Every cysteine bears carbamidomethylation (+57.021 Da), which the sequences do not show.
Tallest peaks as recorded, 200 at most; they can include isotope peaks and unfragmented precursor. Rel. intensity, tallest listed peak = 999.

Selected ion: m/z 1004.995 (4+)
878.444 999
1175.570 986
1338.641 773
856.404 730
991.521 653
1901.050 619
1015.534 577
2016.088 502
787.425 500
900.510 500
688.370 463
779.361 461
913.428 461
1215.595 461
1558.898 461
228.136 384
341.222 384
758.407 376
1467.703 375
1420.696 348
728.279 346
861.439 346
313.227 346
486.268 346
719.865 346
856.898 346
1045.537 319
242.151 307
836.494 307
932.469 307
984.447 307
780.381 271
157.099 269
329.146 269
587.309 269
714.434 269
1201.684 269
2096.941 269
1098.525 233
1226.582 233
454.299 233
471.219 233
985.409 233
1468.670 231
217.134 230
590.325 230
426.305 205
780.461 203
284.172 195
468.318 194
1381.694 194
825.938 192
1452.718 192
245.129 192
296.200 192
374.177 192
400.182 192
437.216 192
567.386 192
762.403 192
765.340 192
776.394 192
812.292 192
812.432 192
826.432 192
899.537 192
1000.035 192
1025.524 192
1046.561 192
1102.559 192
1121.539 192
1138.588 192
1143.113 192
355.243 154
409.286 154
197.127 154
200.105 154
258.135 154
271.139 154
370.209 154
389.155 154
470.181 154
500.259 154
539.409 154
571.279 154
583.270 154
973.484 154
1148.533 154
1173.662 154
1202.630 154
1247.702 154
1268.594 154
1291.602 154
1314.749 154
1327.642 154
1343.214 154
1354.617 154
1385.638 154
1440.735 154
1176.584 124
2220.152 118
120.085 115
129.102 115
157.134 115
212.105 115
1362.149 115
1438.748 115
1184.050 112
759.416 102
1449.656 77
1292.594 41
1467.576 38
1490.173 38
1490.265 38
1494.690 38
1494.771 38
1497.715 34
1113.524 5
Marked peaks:
- y2+ +HK, 284.172
- y4+ +TT, 486.268
- y5+ +T, 587.309
- y6+ +T, 688.370
- y7+ +V, 787.425
- y8+ +I, 900.510
- y9+ +D, 1015.534
- y10+ +C, 1175.570
- y11+ +Y, 1338.641
- y12+ +E, 1467.703
- y14++ +PF, 856.404
- y14+++, 571.279
- y15++ +N, 913.428
- y17++ +AA, 984.447
- y18+ +E, 2096.941
- y20++ +AQ, 1148.533
- y21++ +A, 1184.050
- y25++, 1362.149
- b2+ +VG, 157.099
- b3+ +A, 228.136
- b4+ +L, 341.222
- b5+ +L, 454.299
- b6+ +L, 567.386
- b9+ +CDM, 973.484
- b13+, 1381.694
- b14++ +G, 719.865
- b15++ +L, 776.394
- b16++ +V, 825.938
- b20++, 1025.524
- y12-H2O+, 1449.656
- b14-H2O+, 1420.696
- a2+, 129.102
- a5+, 426.305
- GAL internal, 242.151
- AAQ internal, 271.139
- AQE internal, 329.146
- VAAQ internal, 370.209
- AAQE internal, 400.182
- PFEYCD internal, 812.292
Peptide: VGALLLCDMAHISGLVAAQEAANPFEYCDIVTTTTHK - 99%
Modifications: only the fixed ones; Chemical formula: C175H278N46O56S3; Share of listed intensity explained: 41%; Bond coverage: 26 of 36; Order taken from the database: V1-G2, C7-M9, A10-I12, A18-Q19, P24-F25, H36-K37

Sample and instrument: This one is from Actinidia chinensis. The sample: material: extracellular vesicles from pollen; treatment: germinated pollen; medium: germination medium (10% sucrose, boric acid, calcium nitrate). Proteolysis: trypsin. Mass spectrometer used: TripleTOF 6600.